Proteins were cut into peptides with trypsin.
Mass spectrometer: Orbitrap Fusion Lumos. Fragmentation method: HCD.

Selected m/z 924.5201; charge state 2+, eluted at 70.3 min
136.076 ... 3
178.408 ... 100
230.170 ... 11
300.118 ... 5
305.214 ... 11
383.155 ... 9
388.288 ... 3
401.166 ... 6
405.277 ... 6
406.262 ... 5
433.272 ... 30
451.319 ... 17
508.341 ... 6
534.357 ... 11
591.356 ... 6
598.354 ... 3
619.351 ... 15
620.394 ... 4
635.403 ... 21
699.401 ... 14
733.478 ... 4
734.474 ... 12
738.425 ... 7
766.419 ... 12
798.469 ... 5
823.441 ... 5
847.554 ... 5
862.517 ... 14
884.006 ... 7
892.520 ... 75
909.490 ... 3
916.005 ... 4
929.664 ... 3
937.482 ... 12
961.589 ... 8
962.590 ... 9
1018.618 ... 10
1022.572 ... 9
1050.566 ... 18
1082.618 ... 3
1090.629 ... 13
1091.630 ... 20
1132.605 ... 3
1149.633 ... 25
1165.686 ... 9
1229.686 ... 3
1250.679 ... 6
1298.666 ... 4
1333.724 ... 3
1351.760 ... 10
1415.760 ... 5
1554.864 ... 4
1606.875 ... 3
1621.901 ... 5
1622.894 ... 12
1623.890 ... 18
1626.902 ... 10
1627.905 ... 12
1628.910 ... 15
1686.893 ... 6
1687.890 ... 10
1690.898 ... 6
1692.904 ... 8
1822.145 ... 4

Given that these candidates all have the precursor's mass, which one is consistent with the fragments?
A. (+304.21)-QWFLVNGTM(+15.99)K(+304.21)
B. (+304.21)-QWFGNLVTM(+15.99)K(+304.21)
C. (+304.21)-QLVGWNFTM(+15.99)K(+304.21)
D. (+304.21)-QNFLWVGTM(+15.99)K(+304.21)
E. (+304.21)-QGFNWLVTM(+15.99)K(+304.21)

Answer: B

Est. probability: 99%
Fragment ions: 451.319 y1, 598.354 y2, 699.401 y3, 798.469 y4, 1082.618 y7, 1229.686 y8, 1415.760 y9, 433.272 b1, 619.351 b2, 766.419 b3, 823.441 b4, 937.482 b5, 1050.566 b6, 1149.633 b7, 1250.679 b8, 534.357 y2-CH4SO, 635.403 y3-CH4SO, 734.474 y4-CH4SO, 847.554 y5-CH4SO, 1018.618 y7-CH4SO, 1165.686 y8-CH4SO, 1351.760 y9-CH4SO, 1132.605 b7-NH3, 1333.724 b9-CH4SO, 405.277 a1, 591.356 a2, 738.425 a3, 909.490 a5, 1022.572 a6, 892.520 p-CH4SO^2, 916.005 p-NH3^2, 305.214 tag ion